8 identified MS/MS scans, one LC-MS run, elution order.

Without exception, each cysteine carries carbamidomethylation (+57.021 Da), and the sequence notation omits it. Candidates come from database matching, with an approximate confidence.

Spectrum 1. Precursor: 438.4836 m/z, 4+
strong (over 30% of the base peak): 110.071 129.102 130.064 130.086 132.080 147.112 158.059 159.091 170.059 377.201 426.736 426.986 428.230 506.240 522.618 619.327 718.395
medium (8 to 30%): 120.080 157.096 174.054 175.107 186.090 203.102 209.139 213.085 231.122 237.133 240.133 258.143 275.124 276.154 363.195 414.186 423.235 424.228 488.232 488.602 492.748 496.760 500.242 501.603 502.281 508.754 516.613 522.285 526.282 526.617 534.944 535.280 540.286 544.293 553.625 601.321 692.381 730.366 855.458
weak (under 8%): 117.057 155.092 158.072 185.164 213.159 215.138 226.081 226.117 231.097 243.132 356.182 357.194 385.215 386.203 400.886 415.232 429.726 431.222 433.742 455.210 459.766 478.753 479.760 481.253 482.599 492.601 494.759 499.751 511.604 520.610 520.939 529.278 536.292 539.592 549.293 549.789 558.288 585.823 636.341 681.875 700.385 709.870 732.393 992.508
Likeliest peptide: WTTNKKHHVLETEK (confidence 99%)
Precursor mass error: -6.2 ppm
Intensity explained: 44%
Labelled peaks: y1+ = 147.112; y2+ = 276.154; y3+ = 377.201; y4+ = 506.240; y5+ = 619.327; y6+ = 718.395; y7+ = 855.458; y7++ = 428.230; y8+ = 992.508; y8++ = 496.760; y11++ = 681.875; y12++ = 732.393; y12+++ = 488.602; y13+++ = 522.285; y1-H2O+ = 129.102; y1-NH3+ = 130.086; y2-H2O+ = 258.143; y4-H2O+ = 488.232; y5-H2O+ = 601.321; y6-H2O+ = 700.385; b8-NH3++ = 508.754; b9-NH3++ = 558.288; imm. H = 110.071; imm. W = 159.091; y13+++ iso1 = 522.618

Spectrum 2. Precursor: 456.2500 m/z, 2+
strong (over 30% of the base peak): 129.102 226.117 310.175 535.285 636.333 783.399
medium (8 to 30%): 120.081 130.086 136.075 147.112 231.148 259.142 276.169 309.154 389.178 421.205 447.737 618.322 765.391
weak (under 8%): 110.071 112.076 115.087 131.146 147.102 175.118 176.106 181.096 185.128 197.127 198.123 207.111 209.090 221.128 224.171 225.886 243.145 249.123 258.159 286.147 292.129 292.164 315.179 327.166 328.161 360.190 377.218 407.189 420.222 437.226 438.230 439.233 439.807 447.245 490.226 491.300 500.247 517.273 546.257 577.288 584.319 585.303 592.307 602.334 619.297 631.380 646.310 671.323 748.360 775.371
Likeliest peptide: KFTPQYK (confidence 99%)
Precursor mass error: -6.4 ppm
Intensity explained: 86%
Labelled peaks: y1+ = 147.112; y2+ = 310.175; y3+ = 438.230; y4+ = 535.285; y5+ = 636.333; y6+ = 783.399; b2+ = 276.169; b3+ = 377.218; b5+ = 602.334; b6+ = 765.391; y1-H2O+ = 129.102; y1-NH3+ = 130.086; y2-H2O+ = 292.164; y3-H2O+ = 420.222; y3-NH3+ = 421.205; y4-H2O+ = 517.273; y5-H2O+ = 618.322; y5-NH3+ = 619.297; b2-H2O+ = 258.159; b2-NH3+ = 259.142; b3-NH3+ = 360.190; b5-H2O+ = 584.319; b5-NH3+ = 585.303; b6-NH3+ = 748.360; parent-H2O++ = 447.245; parent-NH3++ = 447.737; PQ-CO internal = 198.123; FT-CO internal = 221.128; PQ internal = 226.117; FT internal = 249.123; QY internal = 292.129; TPQ-H2O internal = 309.154; TPQ internal = 327.166; PQY internal = 389.178; TPQY internal = 490.226; imm. F = 120.081; imm. Y = 136.075

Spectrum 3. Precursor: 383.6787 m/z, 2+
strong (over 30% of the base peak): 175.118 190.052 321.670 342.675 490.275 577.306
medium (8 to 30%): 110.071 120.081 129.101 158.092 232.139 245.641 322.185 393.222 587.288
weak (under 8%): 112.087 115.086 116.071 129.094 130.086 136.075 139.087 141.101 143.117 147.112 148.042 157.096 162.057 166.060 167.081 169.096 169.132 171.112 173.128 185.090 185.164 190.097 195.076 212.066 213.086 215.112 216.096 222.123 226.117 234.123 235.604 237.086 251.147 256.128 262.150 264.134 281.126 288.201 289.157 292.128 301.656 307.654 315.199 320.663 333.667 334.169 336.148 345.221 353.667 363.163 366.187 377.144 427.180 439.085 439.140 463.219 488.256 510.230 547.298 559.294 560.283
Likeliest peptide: [Acetyl]-M[Oxidation]SPAFR (confidence 99%)
Precursor mass error: -6.7 ppm
Intensity explained: 50%
Labelled peaks: y1+ = 175.118; y2+ = 322.185; y3+ = 393.222; y4+ = 490.275; y4++ = 245.641; y5+ = 577.306; y5++ = 289.157; b1+ = 190.052; y1-NH3+ = 158.092; y5-H2O+ = 559.294; y5-NH3+ = 560.283; b2-CH4SO+ = 213.086; a1+ = 162.057; PA-CO internal = 141.101; SP-CO internal = 157.096; SP-H2O internal = 167.081; PA internal = 169.096; SP internal = 185.090; SPA internal = 256.128; imm. R-NH3 = 112.087; imm. F = 120.081

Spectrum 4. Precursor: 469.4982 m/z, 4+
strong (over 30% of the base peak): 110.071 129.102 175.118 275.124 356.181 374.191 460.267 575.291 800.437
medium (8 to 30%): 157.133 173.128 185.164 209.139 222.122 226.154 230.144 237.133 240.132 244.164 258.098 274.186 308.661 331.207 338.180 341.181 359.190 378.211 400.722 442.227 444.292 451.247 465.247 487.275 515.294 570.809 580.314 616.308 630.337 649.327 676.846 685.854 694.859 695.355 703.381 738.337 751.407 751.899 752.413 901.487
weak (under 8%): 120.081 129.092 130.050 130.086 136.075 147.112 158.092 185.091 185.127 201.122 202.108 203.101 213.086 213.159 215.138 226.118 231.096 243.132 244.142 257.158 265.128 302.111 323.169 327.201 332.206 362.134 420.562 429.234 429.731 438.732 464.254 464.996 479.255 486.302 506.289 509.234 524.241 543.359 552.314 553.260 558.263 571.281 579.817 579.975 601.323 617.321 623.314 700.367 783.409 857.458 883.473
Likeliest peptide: HHVLETEKTPKDWVR (confidence 99%)
Precursor mass error: -8.6 ppm
Intensity explained: 65%
Labelled peaks: y1+ = 175.118; y2+ = 274.186; y3+ = 460.267; y4+ = 575.291; y5+ = 703.381; y6+ = 800.437; y6++ = 400.722; y7+ = 901.487; y7++ = 451.247; y8++ = 515.294; y9++ = 579.817; y10++ = 630.337; y10+++ = 420.562; y11++ = 694.859; y12++ = 751.407; y14+++ = 579.975; b2+ = 275.124; b3+ = 374.191; b4+ = 487.275; b4++ = 244.142; b5++ = 308.661; b6++ = 359.190; y1-NH3+ = 158.092; y2-NH3+ = 257.158; y3-NH3++ = 222.122; y4-NH3+ = 558.263; y6-NH3+ = 783.409; y7-H2O+ = 883.473; y8-H2O++ = 506.289; y9-H2O++ = 570.809; y11-H2O++ = 685.854; b3-H2O+ = 356.181; parent-H2O++++ = 464.996; parent-NH3++++ = 465.247; VL-CO internal = 185.164; ET-CO internal = 203.101; HV-CO internal = 209.139; ET-H2O internal = 213.086; VL internal = 213.159; LE-CO internal = 215.138; PK internal = 226.154; ET internal = 231.096; HV internal = 237.133; LE internal = 243.132; DW internal = 302.111; KTP internal = 327.201; PKD internal = 341.181; TPKD internal = 442.227; imm. H = 110.071; y11++ iso1 = 695.355

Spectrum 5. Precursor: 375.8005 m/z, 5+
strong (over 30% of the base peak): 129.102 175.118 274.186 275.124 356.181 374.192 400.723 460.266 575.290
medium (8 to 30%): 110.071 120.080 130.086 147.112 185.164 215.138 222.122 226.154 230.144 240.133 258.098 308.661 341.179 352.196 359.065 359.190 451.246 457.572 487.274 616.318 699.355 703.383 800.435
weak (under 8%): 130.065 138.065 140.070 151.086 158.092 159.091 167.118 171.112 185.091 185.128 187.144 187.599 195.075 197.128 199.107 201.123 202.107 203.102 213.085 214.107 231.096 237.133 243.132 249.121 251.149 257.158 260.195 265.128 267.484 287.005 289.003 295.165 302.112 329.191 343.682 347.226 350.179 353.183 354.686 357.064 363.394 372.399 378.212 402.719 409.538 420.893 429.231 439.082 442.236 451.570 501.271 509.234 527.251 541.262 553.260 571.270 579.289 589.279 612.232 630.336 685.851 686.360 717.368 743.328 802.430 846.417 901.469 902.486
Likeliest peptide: HHVLETEKTPKDWVR (confidence 99%)
Precursor mass error: -7.3 ppm
Intensity explained: 63%
Labelled peaks: y1+ = 175.118; y2+ = 274.186; y3+ = 460.266; y4+ = 575.290; y5+ = 703.383; y5++ = 352.196; y6+ = 800.435; y6++ = 400.723; y6+++ = 267.484; y7++ = 451.246; y10++ = 630.336; y12+++ = 501.271; b2+ = 275.124; b2++ = 138.065; b3+ = 374.192; b3++ = 187.599; b4+ = 487.274; b5+ = 616.318; b5++ = 308.661; b6+ = 717.368; b6++ = 359.190; b7+ = 846.417; y1-NH3+ = 158.092; y2-NH3+ = 257.158; y3-NH3++ = 222.122; y5-NH3+ = 686.360; y5-NH3++ = 343.682; y7-H2O++ = 442.236; y11-H2O++ = 685.851; b3-H2O+ = 356.181; b6-H2O+ = 699.355; b6-H2O++ = 350.179; parent-NH3^5 = 372.399; TP-CO internal = 171.112; TP internal = 199.107; ET-CO internal = 203.102; ET-H2O internal = 213.085; LE-CO internal = 215.138; PK internal = 226.154; ET internal = 231.096; HV internal = 237.133; LE internal = 243.132; DW internal = 302.112; PKD internal = 341.179; imm. H = 110.071; imm. W = 159.091

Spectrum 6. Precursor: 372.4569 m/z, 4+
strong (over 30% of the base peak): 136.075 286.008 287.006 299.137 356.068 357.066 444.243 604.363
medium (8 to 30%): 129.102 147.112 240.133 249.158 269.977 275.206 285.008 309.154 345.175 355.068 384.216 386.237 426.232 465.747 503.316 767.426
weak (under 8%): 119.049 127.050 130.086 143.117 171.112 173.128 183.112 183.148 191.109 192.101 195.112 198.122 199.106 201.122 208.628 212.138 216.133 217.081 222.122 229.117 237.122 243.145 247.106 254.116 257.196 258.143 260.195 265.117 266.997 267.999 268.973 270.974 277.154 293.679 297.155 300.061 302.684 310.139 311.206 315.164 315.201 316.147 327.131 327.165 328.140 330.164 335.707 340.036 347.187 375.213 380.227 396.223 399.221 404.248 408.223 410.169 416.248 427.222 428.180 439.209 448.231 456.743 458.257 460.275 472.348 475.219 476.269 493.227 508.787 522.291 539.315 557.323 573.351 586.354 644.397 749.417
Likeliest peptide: KSEVLYYTVEKK (confidence 99%)
Precursor mass error: -6.3 ppm
Intensity explained: 44%
Labelled peaks: y1+ = 147.112; y2+ = 275.206; y3+ = 404.248; y4+ = 503.316; y5+ = 604.363; y5++ = 302.684; y6+ = 767.426; y6++ = 384.216; y7++ = 465.747; y8++ = 522.291; b2+ = 216.133; b3+ = 345.175; b4+ = 444.243; b5+ = 557.323; y1-H2O+ = 129.102; y1-NH3+ = 130.086; y2-H2O+ = 257.196; y3-H2O+ = 386.237; y5-H2O+ = 586.354; y5-H2O++ = 293.679; y6-H2O+ = 749.417; y6-H2O++ = 375.213; y7-H2O++ = 456.743; b2-H2O+ = 198.122; b2-NH3+ = 199.106; b3-H2O+ = 327.165; b4-H2O+ = 426.232; b5-H2O+ = 539.315; a4+ = 416.248; SEV internal = 316.147; TVE internal = 330.164; YYT-H2O internal = 410.169; YYT internal = 428.180; TVEK internal = 458.257; YTVE internal = 493.227; imm. Y = 136.075

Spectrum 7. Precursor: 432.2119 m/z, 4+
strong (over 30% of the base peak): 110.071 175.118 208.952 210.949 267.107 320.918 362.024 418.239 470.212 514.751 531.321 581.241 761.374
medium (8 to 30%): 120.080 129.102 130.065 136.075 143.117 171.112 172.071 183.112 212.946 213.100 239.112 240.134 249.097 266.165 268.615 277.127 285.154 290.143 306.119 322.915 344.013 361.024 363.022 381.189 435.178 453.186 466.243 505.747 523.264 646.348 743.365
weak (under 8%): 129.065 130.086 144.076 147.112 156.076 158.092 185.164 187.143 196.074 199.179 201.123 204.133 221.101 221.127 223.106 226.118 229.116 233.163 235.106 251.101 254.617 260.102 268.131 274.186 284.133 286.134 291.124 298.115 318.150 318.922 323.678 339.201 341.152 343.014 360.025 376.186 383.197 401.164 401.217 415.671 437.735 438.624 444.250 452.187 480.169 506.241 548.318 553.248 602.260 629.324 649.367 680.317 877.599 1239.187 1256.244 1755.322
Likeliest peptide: HEWQVNGLDDIKDR isolated at M+1 (confidence 90%)
Intensity explained: 50%
Labelled peaks: y1+ = 175.118; y2+ = 290.143; y3+ = 418.239; y4+ = 531.321; y4++ = 266.165; y5+ = 646.348; y5++ = 323.678; y6+ = 761.374; y6++ = 381.189; y7++ = 437.735; y8++ = 466.243; y9++ = 523.264; b2+ = 267.107; b3+ = 453.186; b4+ = 581.241; b4++ = 291.124; b5+ = 680.317; y1-NH3+ = 158.092; y5-NH3+ = 629.324; y6-H2O+ = 743.365; y9-NH3++ = 514.751; b2-H2O+ = 249.097; b3-H2O+ = 435.178; a2+ = 239.112; a4+ = 553.248; GL-CO internal = 143.117; NG-CO internal = 144.076; GL internal = 171.112; NG internal = 172.071; LD-CO internal = 201.123; LD internal = 229.116; NGL internal = 285.154; GLDD internal = 401.164; imm. H = 110.071

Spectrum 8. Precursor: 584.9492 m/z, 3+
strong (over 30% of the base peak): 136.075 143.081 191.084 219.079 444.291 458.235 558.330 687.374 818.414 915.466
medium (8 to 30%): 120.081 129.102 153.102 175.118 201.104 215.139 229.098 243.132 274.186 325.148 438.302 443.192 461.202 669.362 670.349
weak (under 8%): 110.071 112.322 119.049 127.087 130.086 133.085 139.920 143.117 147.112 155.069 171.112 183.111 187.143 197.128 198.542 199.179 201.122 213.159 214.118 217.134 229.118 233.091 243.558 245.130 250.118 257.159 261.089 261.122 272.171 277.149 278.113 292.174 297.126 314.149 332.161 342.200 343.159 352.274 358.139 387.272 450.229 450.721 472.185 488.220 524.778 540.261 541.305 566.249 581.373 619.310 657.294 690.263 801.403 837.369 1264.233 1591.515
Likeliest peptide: SMLEVNYPMENGIVR isolated at M+1 (confidence 90%)
Intensity explained: 74%
Labelled peaks: y1+ = 175.118; y2+ = 274.186; y3+ = 387.272; y4+ = 444.291; y5+ = 558.330; y6+ = 687.374; y7+ = 818.414; y8+ = 915.466; y8++ = 458.235; b2+ = 219.079; b3+ = 332.161; b4+ = 461.202; b7+ = 837.369; y2-NH3+ = 257.159; y5-NH3+ = 541.305; y6-H2O+ = 669.362; y6-NH3+ = 670.349; b3-H2O+ = 314.149; b4-H2O+ = 443.192; a2+ = 191.084; GI-CO internal = 143.117; GI internal = 171.112; PM-CO internal = 201.104; EV-CO internal = 201.122; IV internal = 213.159; VN internal = 214.118; LE-CO internal = 215.139; ML-CO internal = 217.134; PM internal = 229.098; EV internal = 229.118; LE internal = 243.132; ML internal = 245.130; NY-CO internal = 250.118; ME internal = 261.089; YP internal = 261.122; NY internal = 278.113; EVN-H2O internal = 325.148; LEV internal = 342.200; EVN internal = 343.159; PME internal = 358.139; PMEN internal = 472.185; imm. Y = 136.075

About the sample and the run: Sample: Homo sapiens. Protease: trypsin. The method of fragmentation was HCD.